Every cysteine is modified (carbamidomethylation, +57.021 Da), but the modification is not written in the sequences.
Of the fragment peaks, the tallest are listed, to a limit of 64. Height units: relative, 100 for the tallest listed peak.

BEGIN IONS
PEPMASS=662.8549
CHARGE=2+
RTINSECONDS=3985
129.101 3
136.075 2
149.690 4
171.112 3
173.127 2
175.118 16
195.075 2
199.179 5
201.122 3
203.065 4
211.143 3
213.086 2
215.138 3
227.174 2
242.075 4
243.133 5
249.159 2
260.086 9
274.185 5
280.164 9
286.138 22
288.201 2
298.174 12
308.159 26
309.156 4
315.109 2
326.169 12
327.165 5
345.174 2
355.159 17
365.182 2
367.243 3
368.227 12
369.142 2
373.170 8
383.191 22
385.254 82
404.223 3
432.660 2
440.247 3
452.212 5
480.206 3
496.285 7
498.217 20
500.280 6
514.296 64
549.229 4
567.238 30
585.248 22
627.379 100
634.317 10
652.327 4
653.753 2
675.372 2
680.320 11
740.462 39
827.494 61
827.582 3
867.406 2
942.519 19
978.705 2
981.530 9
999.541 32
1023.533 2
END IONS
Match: [Gln->pyro-Glu]-QTIGDSIIEPLR
Estimated confidence: 99%
Molecular formula: C58H97N15O20; Calculated monoisotopic mass: 1323.7034 Da; Matched intensity: 87%; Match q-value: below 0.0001; Precursor neutral mass: 1323.695 Da
Fragment ions: y1 at 175.118, y2 at 288.201, y3 at 385.254, y4 at 514.296, y5 at 627.379, y6 at 740.462, y7 at 827.494, y8 at 942.519, y9 at 999.541, b2 at 213.086, b3 at 326.169, b4 at 383.191, b5 at 498.217, b6 at 585.248, y3-H2O at 367.243, y3-NH3 at 368.227, y4-H2O at 496.285, y9-H2O at 981.530, b2-H2O at 195.075, b3-H2O at 308.159, b4-H2O at 365.182, b5-H2O at 480.206, b6-H2O at 567.238, b7-H2O at 680.320, a3 at 298.174, int. IG at 171.112, int. SI-CO at 173.127, int. II-CO at 199.179, int. SI at 201.122, int. DS at 203.065, int. PL at 211.143, int. TI at 215.138, int. II at 227.174, int. GDS-H2O at 242.075, int. IE at 243.133, int. GDS at 260.086, int. IGD at 286.138, int. IGDS at 373.170

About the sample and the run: Protease: trypsin. Peptides were fragmented with HCD and the spectra were recorded on Orbitrap Fusion Lumos.